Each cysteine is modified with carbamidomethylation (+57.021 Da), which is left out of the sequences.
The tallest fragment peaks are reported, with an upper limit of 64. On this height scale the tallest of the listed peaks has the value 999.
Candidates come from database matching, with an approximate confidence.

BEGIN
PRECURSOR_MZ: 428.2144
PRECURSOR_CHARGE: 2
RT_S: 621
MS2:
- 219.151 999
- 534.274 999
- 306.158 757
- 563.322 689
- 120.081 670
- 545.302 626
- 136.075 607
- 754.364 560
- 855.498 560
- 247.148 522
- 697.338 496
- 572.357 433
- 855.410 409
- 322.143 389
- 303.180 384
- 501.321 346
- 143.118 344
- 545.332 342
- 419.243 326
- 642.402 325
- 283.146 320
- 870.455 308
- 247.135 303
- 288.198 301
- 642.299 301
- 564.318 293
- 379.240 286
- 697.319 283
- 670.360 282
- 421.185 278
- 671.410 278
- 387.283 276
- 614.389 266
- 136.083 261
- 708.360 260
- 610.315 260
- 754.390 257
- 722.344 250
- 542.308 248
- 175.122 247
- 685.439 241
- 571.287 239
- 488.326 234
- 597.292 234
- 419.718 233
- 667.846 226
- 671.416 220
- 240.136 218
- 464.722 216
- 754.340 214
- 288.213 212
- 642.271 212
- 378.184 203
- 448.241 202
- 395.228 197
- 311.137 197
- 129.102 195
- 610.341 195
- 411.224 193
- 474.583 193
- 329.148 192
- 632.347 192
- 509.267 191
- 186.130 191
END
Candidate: TGYLDMR (45%); alternatively TGYIDMR (45%)
I/L variants: identical fragment masses.
Peaks accounted for (first sequence): y4 (534.274), y2 (306.158), Y immonium (136.075), y6 (754.364), y5 (697.338), parent (855.410), b3 (322.143), y3 (421.185), y1 (175.122)

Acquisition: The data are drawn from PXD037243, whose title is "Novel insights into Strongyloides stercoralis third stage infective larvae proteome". The sample comes from Strongyloides stercoralis. Sample details: material: infective third-stage larvae (iL3); time: 3 days agar plate culture; extract: RapiGest SF in TEAB lysate, tryptic digest. Peptides were generated by digestion with trypsin. The data come from TripleTOF 5600.